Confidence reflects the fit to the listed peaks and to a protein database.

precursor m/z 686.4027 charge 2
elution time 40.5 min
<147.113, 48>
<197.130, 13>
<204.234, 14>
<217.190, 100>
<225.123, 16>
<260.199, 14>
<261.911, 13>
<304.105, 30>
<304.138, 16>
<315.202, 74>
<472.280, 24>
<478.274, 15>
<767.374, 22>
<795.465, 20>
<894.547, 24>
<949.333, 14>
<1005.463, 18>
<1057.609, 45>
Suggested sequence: RVEPIVTVYPAK
Conf.: good, 90%
Modified residues: none; Formula: C64H106N16O17; Precursor error: -1.0 ppm; Share of listed intensity explained: 44%; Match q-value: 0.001; Neutral mass: 1370.791 Da
Annotation:
147.113,y1 +K
315.202,y3 +PA
478.274,y4 +Y
795.465,b7
894.547,b8 +V
1057.609,b9 +Y

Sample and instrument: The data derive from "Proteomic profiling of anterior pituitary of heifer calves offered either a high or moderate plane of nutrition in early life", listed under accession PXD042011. The sample was taken from Bos taurus. Sample details: material: anterior pituitary; time: 21 weeks of age. Enzymatic digestion was performed using trypsin. Spectra were recorded on Q Exactive HF using HCD fragmentation.